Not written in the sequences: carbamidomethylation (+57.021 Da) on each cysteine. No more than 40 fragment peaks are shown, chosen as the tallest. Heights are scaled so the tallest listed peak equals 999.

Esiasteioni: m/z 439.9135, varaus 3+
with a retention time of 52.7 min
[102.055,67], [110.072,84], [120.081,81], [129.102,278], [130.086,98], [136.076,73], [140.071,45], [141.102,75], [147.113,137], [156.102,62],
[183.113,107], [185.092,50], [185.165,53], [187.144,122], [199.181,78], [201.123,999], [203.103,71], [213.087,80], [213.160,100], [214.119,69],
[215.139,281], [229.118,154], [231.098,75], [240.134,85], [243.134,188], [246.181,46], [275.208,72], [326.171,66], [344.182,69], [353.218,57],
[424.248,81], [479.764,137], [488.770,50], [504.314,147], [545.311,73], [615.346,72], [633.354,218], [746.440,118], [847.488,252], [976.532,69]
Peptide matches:
1. DLLETIETQKK: 0.99
Formula: C57H100N14O21 | Calculated mass: 1316.7187 Da | Precursor error: -0.1 ppm | Share of listed intensity explained: 79% | Bonds covered: 8 of 10 | Protein: GRIP and coiled-coil domain-containing protein 1 (GCC1, Q96CN9) | Organism: Homo sapiens | Neutral mass: 1316.719 Da | Residues whose order the peaks leave open: D1-L2, T8-Q9
Peak annotations: immonium E 102.055 | y1-H2O 129.102 | y1-NH3 130.086 | y1 147.113 | internal TI-CO 187.144 | a2 201.123 | internal ET-CO 203.103 | internal ET-H2O 213.087 | internal TI 215.139 | b2 229.118 | internal ET 231.098 | internal LE 243.134 | y2 275.208 | internal LET-H2O 326.171 | internal LET 344.182 | y7++ 424.248 | y8-H2O++ 479.764 | y8++ 488.770 | y4 504.314 | y9++ 545.311 | y5-H2O 615.346 | y5 633.354 | y6 746.440 | y7 847.488 | y8 976.532

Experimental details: This sample is of Homo sapiens origin. Recorded for this sample: material: kidney tissue; method: LC-MS/MS, Q Exactive HF. enzyme=trypsin. Method used for fragmentation: HCD.